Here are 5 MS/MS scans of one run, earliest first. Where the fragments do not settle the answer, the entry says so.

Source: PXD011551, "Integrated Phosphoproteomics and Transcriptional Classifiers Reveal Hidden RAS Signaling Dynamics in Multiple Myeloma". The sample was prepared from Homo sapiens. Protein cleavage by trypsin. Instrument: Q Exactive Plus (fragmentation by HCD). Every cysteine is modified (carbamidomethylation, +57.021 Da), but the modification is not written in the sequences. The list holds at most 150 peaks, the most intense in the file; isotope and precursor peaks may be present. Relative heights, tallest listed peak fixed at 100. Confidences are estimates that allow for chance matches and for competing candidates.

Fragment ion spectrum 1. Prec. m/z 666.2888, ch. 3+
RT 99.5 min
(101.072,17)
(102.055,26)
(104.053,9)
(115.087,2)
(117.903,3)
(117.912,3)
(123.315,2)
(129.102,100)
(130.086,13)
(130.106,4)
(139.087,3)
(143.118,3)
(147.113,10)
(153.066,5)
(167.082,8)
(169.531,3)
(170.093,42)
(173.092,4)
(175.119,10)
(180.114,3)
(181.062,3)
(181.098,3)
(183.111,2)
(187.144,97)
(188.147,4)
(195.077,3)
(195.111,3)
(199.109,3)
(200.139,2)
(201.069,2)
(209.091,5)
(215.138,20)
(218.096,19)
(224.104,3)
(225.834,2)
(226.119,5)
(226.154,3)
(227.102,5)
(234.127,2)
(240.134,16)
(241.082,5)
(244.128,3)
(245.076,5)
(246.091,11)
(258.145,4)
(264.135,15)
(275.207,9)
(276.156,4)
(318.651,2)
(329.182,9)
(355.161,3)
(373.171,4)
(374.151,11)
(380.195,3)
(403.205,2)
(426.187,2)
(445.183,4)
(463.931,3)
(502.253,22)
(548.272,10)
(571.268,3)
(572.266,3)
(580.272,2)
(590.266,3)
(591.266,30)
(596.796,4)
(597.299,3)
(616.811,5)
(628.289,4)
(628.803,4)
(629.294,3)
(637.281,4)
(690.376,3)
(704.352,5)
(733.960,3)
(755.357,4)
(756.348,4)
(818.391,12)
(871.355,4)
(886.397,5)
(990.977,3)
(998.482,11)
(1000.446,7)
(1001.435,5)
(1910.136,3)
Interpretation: NMQAKS[Phospho]PPPM[Oxidation]NLGMNNR picked at isotope +1
Reliability: good
Modified residues: phosphorylation on S6 and oxidation on M10; Explained intensity: 22%; Protein match: Myocyte-specific enhancer factor 2C (MEF2C, Q06413)
Peak labels: immonium Q 101.072 | immonium M 104.053 | y1 175.119 | a2 218.096 | b2 246.091 | b3 374.151 | y3 403.205 | b4 445.183 | y10-CH4SO^2 548.272 | y10^2 580.272 | y5 591.266 | y11-CH4SO^2 596.796 | y11-CH4SO^2 iso1 597.299 | y11^2 628.803 | y6 704.352 | y7 818.391 | y9-CH4SO 998.482

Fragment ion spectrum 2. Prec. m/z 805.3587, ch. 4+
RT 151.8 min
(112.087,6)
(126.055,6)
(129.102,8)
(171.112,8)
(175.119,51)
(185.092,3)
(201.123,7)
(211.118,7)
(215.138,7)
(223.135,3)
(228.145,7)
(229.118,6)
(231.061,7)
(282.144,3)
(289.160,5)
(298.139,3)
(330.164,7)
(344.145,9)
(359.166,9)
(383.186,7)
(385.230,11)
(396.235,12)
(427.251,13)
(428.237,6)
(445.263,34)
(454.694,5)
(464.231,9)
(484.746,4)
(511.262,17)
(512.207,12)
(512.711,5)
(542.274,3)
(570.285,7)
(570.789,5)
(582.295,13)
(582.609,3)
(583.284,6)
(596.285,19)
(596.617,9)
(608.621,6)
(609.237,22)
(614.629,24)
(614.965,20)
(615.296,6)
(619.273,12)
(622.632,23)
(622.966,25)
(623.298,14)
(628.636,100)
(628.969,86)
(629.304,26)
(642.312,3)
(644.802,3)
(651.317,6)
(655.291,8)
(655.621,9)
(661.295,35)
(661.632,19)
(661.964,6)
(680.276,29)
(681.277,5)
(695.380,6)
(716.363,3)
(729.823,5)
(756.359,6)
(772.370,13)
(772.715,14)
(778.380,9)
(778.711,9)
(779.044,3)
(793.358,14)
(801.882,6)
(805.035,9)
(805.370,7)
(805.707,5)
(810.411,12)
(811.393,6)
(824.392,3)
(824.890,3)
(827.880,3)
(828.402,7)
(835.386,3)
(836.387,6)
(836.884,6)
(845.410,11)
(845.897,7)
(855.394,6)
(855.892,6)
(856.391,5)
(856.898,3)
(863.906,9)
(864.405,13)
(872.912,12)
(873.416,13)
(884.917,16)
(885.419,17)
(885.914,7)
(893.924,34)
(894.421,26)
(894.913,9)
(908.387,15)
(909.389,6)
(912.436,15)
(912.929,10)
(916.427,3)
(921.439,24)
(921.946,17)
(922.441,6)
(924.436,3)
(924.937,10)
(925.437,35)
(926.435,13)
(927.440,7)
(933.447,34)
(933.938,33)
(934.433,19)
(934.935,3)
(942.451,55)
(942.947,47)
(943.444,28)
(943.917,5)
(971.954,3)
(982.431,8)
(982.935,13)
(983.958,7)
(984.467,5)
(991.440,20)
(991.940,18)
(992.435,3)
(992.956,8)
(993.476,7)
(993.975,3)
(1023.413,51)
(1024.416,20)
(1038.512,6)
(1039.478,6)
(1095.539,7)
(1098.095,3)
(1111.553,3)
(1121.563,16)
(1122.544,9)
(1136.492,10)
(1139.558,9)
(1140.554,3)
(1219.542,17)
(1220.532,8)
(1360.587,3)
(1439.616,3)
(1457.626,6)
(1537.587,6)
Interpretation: unidentified

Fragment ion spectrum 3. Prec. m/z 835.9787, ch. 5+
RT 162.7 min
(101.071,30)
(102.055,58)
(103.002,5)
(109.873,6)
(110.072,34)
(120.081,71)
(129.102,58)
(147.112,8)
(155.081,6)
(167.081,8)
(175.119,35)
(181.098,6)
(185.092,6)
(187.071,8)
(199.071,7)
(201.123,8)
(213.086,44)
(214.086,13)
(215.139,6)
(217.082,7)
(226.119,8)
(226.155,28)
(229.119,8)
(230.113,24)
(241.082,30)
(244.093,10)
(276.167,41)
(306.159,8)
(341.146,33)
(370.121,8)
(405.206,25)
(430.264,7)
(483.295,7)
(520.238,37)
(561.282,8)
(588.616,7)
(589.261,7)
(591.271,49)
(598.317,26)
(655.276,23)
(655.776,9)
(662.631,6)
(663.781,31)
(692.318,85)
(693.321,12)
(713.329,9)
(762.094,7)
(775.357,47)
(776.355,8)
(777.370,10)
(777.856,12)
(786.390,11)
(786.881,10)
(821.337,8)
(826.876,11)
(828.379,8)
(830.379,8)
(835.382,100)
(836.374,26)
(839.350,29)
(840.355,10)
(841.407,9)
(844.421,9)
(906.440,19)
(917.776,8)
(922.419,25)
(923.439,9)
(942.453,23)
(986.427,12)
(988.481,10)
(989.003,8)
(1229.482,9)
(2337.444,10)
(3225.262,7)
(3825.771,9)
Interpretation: KPSGLN[Deamidated]GEAS[Phospho]KSQEMVHLVNKESSETPDQFM[Oxidation]TADETR picked at isotope +1
Reliability: good
Modified residues: deamidation on N6, phosphorylation on S10 and oxidation on M31; Explained intensity: 62%; Protein match: CD44 antigen (CD44, P16070)
Peak labels: immonium Q 101.071 | immonium E 102.055 | immonium H 110.072 | immonium F 120.081 | internal PS-H2O 167.081 | y1 175.119 | internal PS 185.092 | internal GE 187.071 | internal ES-H2O 199.071 | internal LN[Deamidated]-CO 201.123 | internal PD 213.086 | internal ES 217.082 | b2 226.155 | internal LN[Deamidated] 229.119 | internal DQ 244.093 | y2 276.167 | internal PDQ 341.146 | y3 405.206 | b5 483.295 | y4 520.238 | y5 591.271 | b6 598.317 | y11-NH3^2 655.276 | y11-NH3^2 iso1 655.776 | y11^2 663.781 | y6 692.318 | y6 iso1 693.321 | y7-CH4SO 775.357 | y7-CH4SO iso1 776.355 | y7-H2O 821.337 | y7 839.350 | y7 iso1 840.355 | b17-H2O^2 922.419 | y8 986.427 | b19-H3PO4^2 988.481

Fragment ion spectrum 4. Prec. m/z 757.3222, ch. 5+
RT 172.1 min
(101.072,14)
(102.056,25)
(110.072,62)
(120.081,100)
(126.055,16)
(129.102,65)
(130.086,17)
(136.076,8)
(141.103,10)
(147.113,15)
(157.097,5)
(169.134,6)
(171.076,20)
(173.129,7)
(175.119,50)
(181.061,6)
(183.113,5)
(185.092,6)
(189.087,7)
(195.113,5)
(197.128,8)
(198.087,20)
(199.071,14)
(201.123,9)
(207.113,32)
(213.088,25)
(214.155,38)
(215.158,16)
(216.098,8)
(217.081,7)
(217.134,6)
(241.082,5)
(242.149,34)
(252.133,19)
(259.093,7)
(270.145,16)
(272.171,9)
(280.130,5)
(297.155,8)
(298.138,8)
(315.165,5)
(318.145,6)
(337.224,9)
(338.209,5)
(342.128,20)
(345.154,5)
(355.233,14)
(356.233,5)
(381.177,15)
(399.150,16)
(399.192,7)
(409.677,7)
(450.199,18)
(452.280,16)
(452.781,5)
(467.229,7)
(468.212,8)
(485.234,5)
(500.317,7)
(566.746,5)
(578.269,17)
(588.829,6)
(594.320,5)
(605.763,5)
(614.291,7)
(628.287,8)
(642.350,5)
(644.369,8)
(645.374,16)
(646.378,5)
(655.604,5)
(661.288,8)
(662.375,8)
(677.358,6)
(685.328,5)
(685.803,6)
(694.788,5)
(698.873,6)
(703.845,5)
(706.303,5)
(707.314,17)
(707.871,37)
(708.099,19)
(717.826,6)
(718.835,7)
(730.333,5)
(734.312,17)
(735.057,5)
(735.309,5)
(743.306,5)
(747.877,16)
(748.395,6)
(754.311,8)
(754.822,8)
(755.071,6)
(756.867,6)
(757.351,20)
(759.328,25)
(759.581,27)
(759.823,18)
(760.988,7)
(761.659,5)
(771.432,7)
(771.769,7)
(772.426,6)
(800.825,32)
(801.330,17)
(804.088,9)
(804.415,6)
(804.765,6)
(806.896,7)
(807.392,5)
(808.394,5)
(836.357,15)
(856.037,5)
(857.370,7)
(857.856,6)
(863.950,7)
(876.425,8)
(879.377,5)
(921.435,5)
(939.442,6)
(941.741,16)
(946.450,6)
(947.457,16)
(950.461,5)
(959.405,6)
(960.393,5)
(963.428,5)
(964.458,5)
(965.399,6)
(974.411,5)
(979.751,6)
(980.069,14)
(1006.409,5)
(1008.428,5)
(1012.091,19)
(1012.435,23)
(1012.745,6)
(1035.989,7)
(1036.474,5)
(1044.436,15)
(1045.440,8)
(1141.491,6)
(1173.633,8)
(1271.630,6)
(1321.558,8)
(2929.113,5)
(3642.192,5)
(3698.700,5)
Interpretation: QSVTSFPDADAFHHQVHDDDLLS[Phospho]SSEEECKDR picked at isotope +1
Reliability: speculative
Other candidates: QSVTSFPDADAFHHQVHDDDLLSSS[Phospho]EEECKDR picked at isotope +1 (speculative); QSVTSFPDADAFHHQVHDDDLLSS[Phospho]SEEECKDR picked at isotope +1 (speculative)
Protein match: Emerin (EMD, P50402)
Peak labels, taking the likeliest candidate: a1 101.072 | immonium E 102.056 | immonium H 110.072 | immonium F 120.081 | y1 175.119 | b2-H2O 198.087 | b2-NH3 199.071 | b2 216.098 | b3-H2O 297.155 | b3-NH3 298.138 | b3 315.165 | y5-H2O^2 345.154 | internal PDAD 399.150 | y6-H2O^2 409.677 | b5-H2O 485.234 | y4 578.269 | y11-H3PO4^2 661.288 | y5 707.314 | y12-H3PO4^2 717.826 | y6 836.357 | y7 965.399 | y17-H3PO4^2 1008.428 | y11-H3PO4 1321.558

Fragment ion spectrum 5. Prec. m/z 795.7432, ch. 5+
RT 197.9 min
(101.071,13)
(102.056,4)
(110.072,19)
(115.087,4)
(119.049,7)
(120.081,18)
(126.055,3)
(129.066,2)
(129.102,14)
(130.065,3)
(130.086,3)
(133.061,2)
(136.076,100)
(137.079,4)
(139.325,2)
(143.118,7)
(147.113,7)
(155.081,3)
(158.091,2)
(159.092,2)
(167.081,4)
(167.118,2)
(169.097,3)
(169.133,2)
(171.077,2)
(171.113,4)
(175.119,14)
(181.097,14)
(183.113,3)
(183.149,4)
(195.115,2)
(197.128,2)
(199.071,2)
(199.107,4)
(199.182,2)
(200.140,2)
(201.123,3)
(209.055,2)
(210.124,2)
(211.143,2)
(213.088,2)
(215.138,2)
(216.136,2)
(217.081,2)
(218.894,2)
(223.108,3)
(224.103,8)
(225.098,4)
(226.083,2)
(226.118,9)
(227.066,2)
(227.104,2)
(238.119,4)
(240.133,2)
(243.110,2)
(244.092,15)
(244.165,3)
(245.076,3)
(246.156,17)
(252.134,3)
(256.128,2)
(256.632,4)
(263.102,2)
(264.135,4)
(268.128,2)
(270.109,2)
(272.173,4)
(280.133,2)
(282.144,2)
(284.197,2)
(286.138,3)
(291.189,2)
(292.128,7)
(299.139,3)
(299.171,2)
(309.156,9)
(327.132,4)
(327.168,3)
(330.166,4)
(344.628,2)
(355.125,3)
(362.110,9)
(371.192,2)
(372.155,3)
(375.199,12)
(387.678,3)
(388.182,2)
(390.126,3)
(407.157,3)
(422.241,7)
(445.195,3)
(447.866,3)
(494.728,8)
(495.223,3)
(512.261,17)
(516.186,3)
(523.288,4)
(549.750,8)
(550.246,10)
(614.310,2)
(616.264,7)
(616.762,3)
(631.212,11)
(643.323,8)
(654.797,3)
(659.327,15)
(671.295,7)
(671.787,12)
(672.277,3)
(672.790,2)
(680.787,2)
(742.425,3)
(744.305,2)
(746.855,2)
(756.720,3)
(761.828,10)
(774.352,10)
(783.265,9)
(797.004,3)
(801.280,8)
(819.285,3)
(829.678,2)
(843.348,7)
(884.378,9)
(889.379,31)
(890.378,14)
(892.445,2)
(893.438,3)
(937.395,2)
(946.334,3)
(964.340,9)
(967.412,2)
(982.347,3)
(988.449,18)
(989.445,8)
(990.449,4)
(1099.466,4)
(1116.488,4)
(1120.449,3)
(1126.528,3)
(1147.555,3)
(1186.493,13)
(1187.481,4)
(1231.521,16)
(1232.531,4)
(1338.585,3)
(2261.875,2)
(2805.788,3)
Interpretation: AGPTLTDENGDDLGLPPS[Phospho]PGDTSYYQDQVDDFHEAR picked at isotope +2
Reliability: fair
Other candidates: AGPTLTDENGDDLGLPPSPGDTS[Phospho]YYQDQVDDFHEAR picked at isotope +2 (speculative); AGPTLTDENGDDLGLPPSPGDT[Phospho]SYYQDQVDDFHEAR picked at isotope +2 (speculative)
Peak labels, taking the likeliest candidate: a2 101.071 | immonium E 102.056 | immonium H 110.072 | immonium F 120.081 | b2 129.066 | immonium Y 136.076 | immonium Y iso1 137.079 | internal LG-CO 143.118 | internal GP 155.081 | y1-NH3 158.091 | internal PP-CO 167.118 | internal LG 171.113 | y1 175.119 | internal PT-H2O 181.097 | internal LP-CO 183.149 | internal PP 195.115 | internal TL-H2O 197.128 | internal TD-H2O 199.071 | internal PT 199.107 | internal LP 211.143 | internal TL 215.138 | internal TD 217.081 | internal EN-H2O 226.083 | b3 226.118 | internal DE-H2O 227.066 | internal GPT-H2O 238.119 | internal EN 244.092 | internal DE 245.076 | y2 246.156 | internal GPT 256.128 | y4^2 256.632 | internal DF 263.102 | internal YQ-CO 264.135 | internal PGD 270.109 | internal LGL 284.197 | internal DLG 286.138 | internal YQ 292.128 | internal YY-CO 299.139 | a4 299.171 | b4-H2O 309.156 | internal YY 327.132 | b4 327.168 | y5^2 330.166 | internal PPS[Phospho] 362.110 | y3 375.199 | y6^2 387.678 | y6^2 iso1 388.182 | internal YQD 407.157 | b5-H2O 422.241 | y7^2 445.195 | y8^2 494.728 | y4 512.261 | internal PPS[Phospho]PG 516.186 | b6-H2O 523.288 | y9-H2O^2 549.750 | y9-NH3^2 550.246 | y10^2 616.264 | y10^2 iso1 616.762 | internal PPS[Phospho]PGD 631.212 | y5 659.327 | y11-H2O^2 671.295 | y11-NH3^2 671.787 | y12^2 761.828 | y6 774.352 | y13^2 843.348 | y7 889.379 | y7 iso1 890.378 | y15^2 937.395 | y8 988.449 | y8 iso1 989.445 | y8 iso2 990.449 | y9-NH3 1099.466 | y9 1116.488 | b12 1186.493 | y10 1231.521 | y10 iso1 1232.531 | b14-H2O 1338.585